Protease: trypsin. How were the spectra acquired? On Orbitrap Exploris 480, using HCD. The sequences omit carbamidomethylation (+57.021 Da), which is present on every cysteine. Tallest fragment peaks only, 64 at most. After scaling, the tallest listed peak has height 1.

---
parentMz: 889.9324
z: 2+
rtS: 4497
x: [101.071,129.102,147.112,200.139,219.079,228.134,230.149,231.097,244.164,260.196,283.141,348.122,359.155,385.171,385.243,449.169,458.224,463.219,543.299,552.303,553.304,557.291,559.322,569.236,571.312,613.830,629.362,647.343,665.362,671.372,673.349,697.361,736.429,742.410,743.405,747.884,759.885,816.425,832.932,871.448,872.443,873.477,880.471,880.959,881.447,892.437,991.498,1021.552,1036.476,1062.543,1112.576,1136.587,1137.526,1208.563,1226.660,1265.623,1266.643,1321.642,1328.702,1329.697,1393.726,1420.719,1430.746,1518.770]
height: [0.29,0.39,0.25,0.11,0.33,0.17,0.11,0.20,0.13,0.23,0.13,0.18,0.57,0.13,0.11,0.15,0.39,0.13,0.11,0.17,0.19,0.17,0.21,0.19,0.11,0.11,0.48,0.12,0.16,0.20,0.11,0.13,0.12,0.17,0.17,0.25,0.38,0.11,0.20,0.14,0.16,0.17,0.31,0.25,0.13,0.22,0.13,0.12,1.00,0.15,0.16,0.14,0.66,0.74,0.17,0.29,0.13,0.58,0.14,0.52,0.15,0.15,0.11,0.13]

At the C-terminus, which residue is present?
Lysine (K)

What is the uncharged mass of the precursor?
The m/z less the proton mass (1.00728), all multiplied by 2, is 1777.850 Da.

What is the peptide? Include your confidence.
TEQVLATPAEAVCFDK
P(correct): 99%

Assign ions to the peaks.
Imm-Q 101.071, y1-H2O 129.102, y1 147.112, b2 231.097, b3 359.155, internal VLAT 385.243, b4 458.224, b5-H2O 553.304, y4 569.236, b5 571.312, y9 1036.476, y10 1137.526, y11 1208.563, y12 1321.642, y13 1420.719
Looks chimeric with: M[+15.9949]AETPSGMLNAVGLQNK/2 at m/z 888.94, with b2 219.079, b3 348.122, b4 449.169, y5 559.322, y13 1328.702